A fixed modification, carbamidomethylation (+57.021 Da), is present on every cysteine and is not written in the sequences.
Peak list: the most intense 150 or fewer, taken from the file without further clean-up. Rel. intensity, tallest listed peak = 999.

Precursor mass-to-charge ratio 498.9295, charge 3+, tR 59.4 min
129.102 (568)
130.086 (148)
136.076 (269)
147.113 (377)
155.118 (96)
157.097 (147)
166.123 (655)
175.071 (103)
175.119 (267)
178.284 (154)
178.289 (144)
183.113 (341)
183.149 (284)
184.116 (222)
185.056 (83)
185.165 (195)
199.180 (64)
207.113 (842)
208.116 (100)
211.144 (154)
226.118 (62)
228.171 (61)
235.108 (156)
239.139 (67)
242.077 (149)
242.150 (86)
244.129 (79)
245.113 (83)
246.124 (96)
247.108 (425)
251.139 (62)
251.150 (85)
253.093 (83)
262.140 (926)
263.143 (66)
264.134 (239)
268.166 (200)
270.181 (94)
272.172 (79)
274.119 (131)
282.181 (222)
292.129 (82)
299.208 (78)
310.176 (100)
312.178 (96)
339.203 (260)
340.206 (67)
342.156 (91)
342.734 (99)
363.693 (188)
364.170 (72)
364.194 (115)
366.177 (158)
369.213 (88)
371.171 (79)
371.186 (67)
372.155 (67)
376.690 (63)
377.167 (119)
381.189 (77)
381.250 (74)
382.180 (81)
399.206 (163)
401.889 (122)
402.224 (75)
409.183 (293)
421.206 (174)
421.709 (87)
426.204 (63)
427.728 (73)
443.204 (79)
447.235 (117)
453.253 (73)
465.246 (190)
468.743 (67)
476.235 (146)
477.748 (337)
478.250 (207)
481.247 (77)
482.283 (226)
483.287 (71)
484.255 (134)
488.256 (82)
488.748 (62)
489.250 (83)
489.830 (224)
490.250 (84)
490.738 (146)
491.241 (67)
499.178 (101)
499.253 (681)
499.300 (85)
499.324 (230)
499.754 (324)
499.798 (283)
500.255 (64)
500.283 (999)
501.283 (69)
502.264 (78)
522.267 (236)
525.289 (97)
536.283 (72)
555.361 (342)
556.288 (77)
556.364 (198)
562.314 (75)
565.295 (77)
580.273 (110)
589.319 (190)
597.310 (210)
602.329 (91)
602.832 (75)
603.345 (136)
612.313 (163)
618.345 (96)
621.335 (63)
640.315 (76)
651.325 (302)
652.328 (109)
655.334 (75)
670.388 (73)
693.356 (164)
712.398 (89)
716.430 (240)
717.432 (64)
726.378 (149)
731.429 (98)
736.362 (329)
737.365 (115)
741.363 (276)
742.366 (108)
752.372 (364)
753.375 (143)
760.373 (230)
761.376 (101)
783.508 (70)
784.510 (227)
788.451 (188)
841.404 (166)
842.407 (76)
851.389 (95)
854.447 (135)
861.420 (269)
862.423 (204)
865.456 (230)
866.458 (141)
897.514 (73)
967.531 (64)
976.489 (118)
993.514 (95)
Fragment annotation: y1 (147.113); y2 (310.176); y3 (447.235); y5 (651.325); y6 (752.372); y6^2+ (376.690); y7 (865.456); y8 (993.514); y10^2+ (602.329); y10^3+ (401.889); b2 (292.129); b4 (502.264); y1-H2O (129.102); y1-NH3 (130.086); y8-NH3 (976.489); y8-H2O^2+ (488.256); y8-NH3^2+ (488.748); b2-H2O (274.119); b3-H2O (371.171); b3-NH3 (372.155); b4-H2O (484.255); b5-H2O (612.313); b6-NH3 (726.378); a2 (264.134); Y immonium (136.076); y10^3+ isotope (402.224); y10^2+ isotope (602.832); y5 isotope (652.328); y6 isotope (753.375); y7 isotope (866.458)
Sequence: QYPLQLTGFHYK, very high
Calculated mass: 1493.7667 Da
Share of listed intensity explained: 19%
Backbone bonds with an ion: 8 of 11
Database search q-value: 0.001
Protein's organism: Escherichia coli
Neutral mass: 1493.767 Da

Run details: Taxonomy: Escherichia coli. Experimental condition: run type: fraction series; strain: K12; material: affinity pull-down eluate from cell lysate; genotype: SPA-tagged rpoB; treatment: anti-FLAG pull-down, bait RpoB; extract: sulfo-SDA crosslinked tryptic peptides, peptide size exclusion fraction; fraction: SEC fraction 11. Protein digestion was performed with trypsin. Mass spectrometer: Orbitrap Fusion Lumos.